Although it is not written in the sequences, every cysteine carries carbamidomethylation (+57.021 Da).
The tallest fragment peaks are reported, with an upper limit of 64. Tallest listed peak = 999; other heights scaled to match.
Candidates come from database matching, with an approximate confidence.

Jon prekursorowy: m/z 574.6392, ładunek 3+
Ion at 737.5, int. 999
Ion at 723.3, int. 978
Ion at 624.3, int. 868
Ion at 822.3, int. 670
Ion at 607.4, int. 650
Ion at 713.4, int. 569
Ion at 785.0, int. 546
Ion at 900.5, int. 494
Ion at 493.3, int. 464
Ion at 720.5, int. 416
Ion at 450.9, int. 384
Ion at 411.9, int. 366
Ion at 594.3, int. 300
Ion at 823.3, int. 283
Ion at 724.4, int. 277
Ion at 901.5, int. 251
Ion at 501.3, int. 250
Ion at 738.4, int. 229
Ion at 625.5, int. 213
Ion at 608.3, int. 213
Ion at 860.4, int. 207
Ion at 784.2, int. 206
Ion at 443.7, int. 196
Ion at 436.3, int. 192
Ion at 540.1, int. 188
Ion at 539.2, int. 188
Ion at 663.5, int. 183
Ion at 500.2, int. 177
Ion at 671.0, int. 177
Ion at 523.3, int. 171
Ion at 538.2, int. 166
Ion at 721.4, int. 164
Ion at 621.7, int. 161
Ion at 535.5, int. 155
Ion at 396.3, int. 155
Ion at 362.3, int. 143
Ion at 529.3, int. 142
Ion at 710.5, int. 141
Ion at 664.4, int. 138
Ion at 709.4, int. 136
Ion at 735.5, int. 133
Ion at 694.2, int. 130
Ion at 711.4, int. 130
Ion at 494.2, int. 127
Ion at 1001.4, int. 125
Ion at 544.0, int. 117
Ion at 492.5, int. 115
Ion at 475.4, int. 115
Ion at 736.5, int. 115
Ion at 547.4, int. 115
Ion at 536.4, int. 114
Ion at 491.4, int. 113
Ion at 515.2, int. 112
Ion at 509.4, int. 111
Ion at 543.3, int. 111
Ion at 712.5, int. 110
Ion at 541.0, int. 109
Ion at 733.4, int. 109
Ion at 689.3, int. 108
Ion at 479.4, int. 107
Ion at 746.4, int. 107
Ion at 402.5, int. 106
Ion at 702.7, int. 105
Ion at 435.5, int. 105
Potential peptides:
  VHGGDGAEVYIDLLQK(+8) [0.99]
Formula: C70[13C]6H120N18[15N]2O25; Backbone bonds with an ion: 8 of 15; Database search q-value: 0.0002; Protein match: Gamma-tubulin complex component 2 (TUBGCP2, Q9BSJ2); Location: 19-34; Organism: Homo sapiens; Measured neutral mass: 1720.896 Da; Residues the ladder does not order: V1-A7, Q15-K16
Fragment annotation: b8^2 = 362.3, y3 = 396.3, b9^2 = 411.9, y7^2 = 450.9, b10^2 = 493.3, y8^2 = 500.2, y4 = 509.4, b7 = 594.3, b12^2 = 607.4, y5 = 624.3, b14^2 = 720.5, b8 = 723.3, b8 isotope = 724.4, y6 = 737.5, y6 isotope = 738.4, b9 = 822.3, b9 isotope = 823.3, y7 = 900.5, y7 isotope = 901.5

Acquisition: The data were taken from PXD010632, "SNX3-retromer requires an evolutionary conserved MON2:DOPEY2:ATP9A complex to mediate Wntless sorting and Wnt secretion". Organism(s): Homo sapiens. The study identifies interaction partners of the retromer-associated sorting nexin SNX3 in human cells to understand how SNX3-retromer sorts the Wnt chaperone Wntless. GFP, GFP-SNX3 and GFP-SNX12 expressing RPE-1 cells were SILAC-labelled, immunoisolated with GFP traps, pooled and analysed together in one multiplexed LC-MS/MS dataset. Recorded for this sample: strain: RPE-1; material: cell lysate; extract: GFP nanotrap immunoprecipitation; silac channels: GFP (light), GFP-SNX3 (medium), GFP-SNX12 (heavy). Protease: trypsin. The measurements used LTQ Orbitrap Velos as the mass spectrometer and CID for fragmentation. Fragment m/z values are accurate only to about 0.5.